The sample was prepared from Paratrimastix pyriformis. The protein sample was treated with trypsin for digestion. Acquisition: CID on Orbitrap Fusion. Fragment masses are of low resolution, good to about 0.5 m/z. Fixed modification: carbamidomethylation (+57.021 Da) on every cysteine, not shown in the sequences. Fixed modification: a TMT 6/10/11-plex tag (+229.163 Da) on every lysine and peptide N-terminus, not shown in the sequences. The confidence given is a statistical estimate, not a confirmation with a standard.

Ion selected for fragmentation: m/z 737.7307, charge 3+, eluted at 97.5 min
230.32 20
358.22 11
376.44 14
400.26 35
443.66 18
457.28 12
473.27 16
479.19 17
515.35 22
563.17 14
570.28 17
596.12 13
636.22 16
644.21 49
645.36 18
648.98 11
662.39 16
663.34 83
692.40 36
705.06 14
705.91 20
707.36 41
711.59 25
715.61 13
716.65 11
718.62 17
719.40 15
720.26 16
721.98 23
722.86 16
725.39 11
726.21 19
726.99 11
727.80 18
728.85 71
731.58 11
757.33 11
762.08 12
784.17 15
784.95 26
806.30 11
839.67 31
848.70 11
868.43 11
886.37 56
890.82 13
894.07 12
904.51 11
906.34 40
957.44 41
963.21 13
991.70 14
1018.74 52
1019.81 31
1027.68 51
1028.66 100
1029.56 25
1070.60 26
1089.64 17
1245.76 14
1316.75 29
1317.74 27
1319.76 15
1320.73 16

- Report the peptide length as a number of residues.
  18 amino acid residues.

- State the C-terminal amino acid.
  The residue is arginine (R).

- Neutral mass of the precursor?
  The calculation (m/z − 1.00728) × 3 returns 2210.170 Da.

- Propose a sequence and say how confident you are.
  GVEEIEALCASAPVRPQR
Estimated confidence: 0.99

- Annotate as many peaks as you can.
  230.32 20 unknown
358.22 11 a2+
376.44 14 unknown
400.26 35 y3+
443.66 18 unknown
457.28 12 unknown
473.27 16 unknown
479.19 17 unknown
515.35 22 b3+
563.17 14 unknown
570.28 17 unknown
596.12 13 unknown
636.22 16 unknown
644.21 49 b4+
645.36 18 b4+ iso1
648.98 11 unknown
662.39 16 unknown
663.34 83 y12++
692.40 36 unknown
705.06 14 unknown
705.91 20 unknown
707.36 41 unknown
711.59 25 unknown
715.61 13 unknown
716.65 11 unknown
718.62 17 unknown
719.40 15 unknown
720.26 16 unknown
721.98 23 unknown
722.86 16 unknown
725.39 11 unknown
726.21 19 unknown
726.99 11 unknown
727.80 18 y13++
728.85 71 unknown
731.58 11 unknown
757.33 11 b5+
762.08 12 unknown
784.17 15 unknown
784.95 26 unknown
806.30 11 unknown
839.67 31 unknown
848.70 11 unknown
868.43 11 b6-H2O+
886.37 56 b6+
890.82 13 unknown
894.07 12 unknown
904.51 11 unknown
906.34 40 b15++
957.44 41 b7+
963.21 13 y17++
991.70 14 unknown
1018.74 52 b17++
1019.81 31 unknown
1027.68 51 unknown
1028.66 100 unknown
1029.56 25 unknown
1070.60 26 b8+
1089.64 17 unknown
1245.76 14 unknown
1316.75 29 unknown
1317.74 27 unknown
1319.76 15 unknown
1320.73 16 unknown

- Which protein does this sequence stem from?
  Glucokinase regulatory protein (PAPYR_9112, A0ABQ8UCW1), residues 129 to 146.

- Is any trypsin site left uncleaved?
  It has none.

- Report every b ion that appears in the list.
  b3, b4, b5, b6, b7, b8, b15 and b17.